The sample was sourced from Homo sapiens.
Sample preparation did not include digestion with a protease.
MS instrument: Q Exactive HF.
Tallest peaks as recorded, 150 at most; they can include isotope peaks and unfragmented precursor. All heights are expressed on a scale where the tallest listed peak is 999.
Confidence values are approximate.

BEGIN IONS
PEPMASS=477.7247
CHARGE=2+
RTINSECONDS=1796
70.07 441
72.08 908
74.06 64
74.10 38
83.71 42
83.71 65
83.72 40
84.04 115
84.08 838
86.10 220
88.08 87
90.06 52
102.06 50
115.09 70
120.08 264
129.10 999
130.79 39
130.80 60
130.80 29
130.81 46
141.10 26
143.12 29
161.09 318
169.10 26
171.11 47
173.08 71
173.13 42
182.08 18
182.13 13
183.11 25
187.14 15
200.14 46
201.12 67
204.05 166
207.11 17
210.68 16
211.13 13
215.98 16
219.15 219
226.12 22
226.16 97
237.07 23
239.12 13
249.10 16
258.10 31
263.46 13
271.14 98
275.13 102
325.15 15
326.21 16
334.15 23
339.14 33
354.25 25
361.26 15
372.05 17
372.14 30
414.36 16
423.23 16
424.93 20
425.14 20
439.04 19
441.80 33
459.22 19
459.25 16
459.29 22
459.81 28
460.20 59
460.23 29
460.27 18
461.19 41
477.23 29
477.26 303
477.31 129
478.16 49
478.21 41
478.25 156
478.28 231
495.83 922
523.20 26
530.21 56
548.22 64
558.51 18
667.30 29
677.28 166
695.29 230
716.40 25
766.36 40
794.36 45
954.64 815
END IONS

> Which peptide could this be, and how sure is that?
HHDASFVAA - 99%

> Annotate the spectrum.
72.08 Imm-V, 90.06 y1, 120.08 Imm-F, 161.09 y2, 275.13 b2, 339.14 b6-H2O^2+, 372.14 b3-H2O, 461.19 b4, 530.21 b5-H2O, 548.22 b5, 667.30 a6, 677.28 b6-H2O, 695.29 b6, 766.36 a7, 794.36 b7